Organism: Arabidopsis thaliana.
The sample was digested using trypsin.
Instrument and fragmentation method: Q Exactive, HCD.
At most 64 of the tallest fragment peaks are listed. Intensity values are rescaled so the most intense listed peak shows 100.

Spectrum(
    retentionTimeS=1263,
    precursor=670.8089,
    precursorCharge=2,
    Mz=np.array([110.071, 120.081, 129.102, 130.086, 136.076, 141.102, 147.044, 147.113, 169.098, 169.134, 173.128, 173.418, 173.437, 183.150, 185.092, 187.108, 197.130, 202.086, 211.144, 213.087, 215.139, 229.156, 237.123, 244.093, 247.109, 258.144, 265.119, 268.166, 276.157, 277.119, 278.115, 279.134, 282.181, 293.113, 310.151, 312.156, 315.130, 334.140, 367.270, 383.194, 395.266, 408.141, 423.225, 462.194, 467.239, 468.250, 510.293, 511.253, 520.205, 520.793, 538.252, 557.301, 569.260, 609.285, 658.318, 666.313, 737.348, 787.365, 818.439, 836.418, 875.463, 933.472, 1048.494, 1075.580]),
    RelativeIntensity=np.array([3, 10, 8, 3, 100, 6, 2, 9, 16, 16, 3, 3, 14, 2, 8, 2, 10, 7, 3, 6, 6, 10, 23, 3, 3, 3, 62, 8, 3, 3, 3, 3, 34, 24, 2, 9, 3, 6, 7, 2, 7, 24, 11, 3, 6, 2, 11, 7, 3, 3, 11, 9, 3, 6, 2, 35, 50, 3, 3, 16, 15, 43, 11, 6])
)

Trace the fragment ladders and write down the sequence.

The precursor sits at m/z 670.8089 with charge 2+, so the neutral mass is 1339.603 Da.

The y ions, taken from the C-terminus, build up from water plus a proton (19.018):
y1 147.113: +128.095 = K
y2 276.157: +129.044 = E
y3 423.225: +147.068 = F
y4 538.252: +115.027 = D
y5 609.285: +71.033 = A
y6 666.313: +57.028 = G
y7 737.348: +71.035 = A
y8 836.418: +99.070 = V
y9 933.472: +97.054 = P
y10 1048.494: +115.022 = D
From the last y ion to the whole peptide (MH+): 292.12 = a mass that would fit E + Y

b ladder as read from the N-terminus, with a proton (1.007) as the base:
b2 293.113: +292.106 = a mass that would fit E + Y
b3 408.141: +115.028 = D

Partial sequence: [gap 292.106]DPVAGADFEK.

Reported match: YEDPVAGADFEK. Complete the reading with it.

Gap 292.106 -> YE (292.106)
Calculated mass 1339.593 Da; observed 1339.603 Da.

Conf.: firm, 99%
Peak annotations:
Imm-F	120.081
y1-H2O	129.102
y1-NH3	130.086
Imm-Y	136.076
y1	147.113
internal PV-CO	169.134
internal DP-CO	185.092
internal PV	197.130
internal DP	213.087
internal GAD	244.093
y2-H2O	258.144
a2	265.119
internal PVA	268.166
y2	276.157
internal FE	277.119
b2	293.113
internal DPV	312.156
internal AGAD	315.130
internal ADF	334.140
internal DPVA	383.194
b3	408.141
y3	423.225
y9++	467.239
internal PVAGAD	511.253
y4	538.252
y5	609.285
y6	666.313
y7	737.348
y8	836.418
y9	933.472
y10	1048.494